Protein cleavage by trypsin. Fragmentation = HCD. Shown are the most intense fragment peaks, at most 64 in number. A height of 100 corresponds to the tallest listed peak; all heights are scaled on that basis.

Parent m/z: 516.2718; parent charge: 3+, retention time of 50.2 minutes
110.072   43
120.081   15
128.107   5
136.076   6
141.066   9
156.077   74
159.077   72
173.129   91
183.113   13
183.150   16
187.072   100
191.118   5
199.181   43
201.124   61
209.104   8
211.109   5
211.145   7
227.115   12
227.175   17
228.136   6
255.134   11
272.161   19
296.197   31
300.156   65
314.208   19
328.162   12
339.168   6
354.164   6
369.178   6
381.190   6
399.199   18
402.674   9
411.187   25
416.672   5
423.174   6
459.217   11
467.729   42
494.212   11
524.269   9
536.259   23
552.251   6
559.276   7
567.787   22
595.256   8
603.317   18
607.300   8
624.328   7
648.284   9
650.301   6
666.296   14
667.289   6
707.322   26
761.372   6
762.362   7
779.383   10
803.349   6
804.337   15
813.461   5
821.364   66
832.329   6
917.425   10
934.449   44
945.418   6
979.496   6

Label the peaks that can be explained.
b2 = 187.07 | internal LS-28 = 173.13 | y1 = 156.08 | a2 = 159.08 | y8 = 821.36 | b3 = 300.16 | internal LS = 201.12 | y9 = 934.45 | internal LL-28 = 199.18 | H immonium = 110.07 | y9(2+) = 467.73 | internal LLS-18 = 296.20 | y7 = 707.32 | y8(2+) = 411.19 | y5 = 536.26 | y11(2+) = 567.79 | a3 = 272.16 | internal LLS = 314.21 | y4 = 399.20 | internal LL = 227.18 | y8-17 = 804.34 | internal LS-18 = 183.11 | y3 = 328.16 | y2 = 227.12 | y9-17(2+) = 459.22 | y9-17 = 917.43 | y10(2+) = 524.27 | y8-17(2+) = 402.67 | y2-18 = 209.10 | y12(2+) = 624.33 | y11-17(2+) = 559.28 | y6 = 650.30 | internal NGNH = 423.17 | y7(2+) = 354.16 | internal IN = 228.14 | y8-18 = 803.35 | y4-18 = 381.19

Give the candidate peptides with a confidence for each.
DALLSIINGNHATAH
Chance of being right: 0.99
Lower-ranked matches: none

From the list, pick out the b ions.
b2 and b3.